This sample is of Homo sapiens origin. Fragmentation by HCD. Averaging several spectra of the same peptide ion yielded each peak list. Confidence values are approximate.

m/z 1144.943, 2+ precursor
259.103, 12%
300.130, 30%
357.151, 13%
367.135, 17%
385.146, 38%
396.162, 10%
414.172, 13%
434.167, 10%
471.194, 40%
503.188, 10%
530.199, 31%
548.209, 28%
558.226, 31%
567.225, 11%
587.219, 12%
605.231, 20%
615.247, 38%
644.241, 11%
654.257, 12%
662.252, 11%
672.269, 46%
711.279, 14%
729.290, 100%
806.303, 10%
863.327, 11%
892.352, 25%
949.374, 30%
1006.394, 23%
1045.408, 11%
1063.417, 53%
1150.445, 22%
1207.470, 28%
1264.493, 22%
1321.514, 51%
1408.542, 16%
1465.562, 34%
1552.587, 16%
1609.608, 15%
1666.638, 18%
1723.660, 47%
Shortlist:
1) GGSGGSYGGGSGSGGGSGGGYGGGSGGGHSG [almost certain]
Share of listed intensity explained: 90% | Protein: Keratin, type I cytoskeletal 9 (KRT9, P35527) | Protein's organism: Homo sapiens | Residues whose order the peaks leave open: G1-G4, G5-Y7, H29-G31
Peaks accounted for:
y3	300.13
y4	357.15
y5	414.17
y6	471.19
y7	558.23
y8	615.25
y9	672.27
y10	729.29
y11	892.35
y12	949.37
y13	1006.39
y14	1063.42
y15	1150.45
y16	1207.47
y17	1264.49
y18	1321.51
y19	1408.54
y20	1465.56
y21	1552.59
y22	1609.61
y23	1666.64
y24	1723.66
b4	259.10
y5-H2O	396.16
y9-H2O	654.26
y10-H2O	711.28
y14-H2O	1045.41
b6-H2O	385.15
b7-H2O	548.21
b8-H2O	605.23
b9-H2O	662.25
b11-H2O	806.30
b12-H2O	863.33